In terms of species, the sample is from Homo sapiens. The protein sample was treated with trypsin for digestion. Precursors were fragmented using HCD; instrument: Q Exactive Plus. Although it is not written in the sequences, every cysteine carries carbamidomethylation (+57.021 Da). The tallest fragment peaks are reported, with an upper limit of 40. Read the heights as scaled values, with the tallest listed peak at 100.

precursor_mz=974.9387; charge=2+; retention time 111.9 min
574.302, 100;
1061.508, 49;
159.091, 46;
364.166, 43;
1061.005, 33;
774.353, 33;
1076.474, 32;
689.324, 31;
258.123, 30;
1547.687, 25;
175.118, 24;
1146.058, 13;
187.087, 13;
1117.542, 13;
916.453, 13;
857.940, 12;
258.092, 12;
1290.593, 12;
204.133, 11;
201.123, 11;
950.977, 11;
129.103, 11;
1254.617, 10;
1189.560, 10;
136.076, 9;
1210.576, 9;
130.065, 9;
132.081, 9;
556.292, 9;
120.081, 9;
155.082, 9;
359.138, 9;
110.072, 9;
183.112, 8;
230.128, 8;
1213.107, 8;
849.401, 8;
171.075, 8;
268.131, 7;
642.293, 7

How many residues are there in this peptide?
Number of residues: 17.

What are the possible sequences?
AWGSPCTLCQVDPICGK
Confidence: 99%

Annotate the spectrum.
y1-18 129.103
immonium W 159.091
y2 204.133
a2 230.128
internal-PC 258.092
b2 258.123
internal-PCT 359.138
y3 364.166
y5 574.302
y6 689.324
y13^2 774.353
y8 916.453
y9 1076.474
y10 1189.560
y11 1290.593
y13 1547.687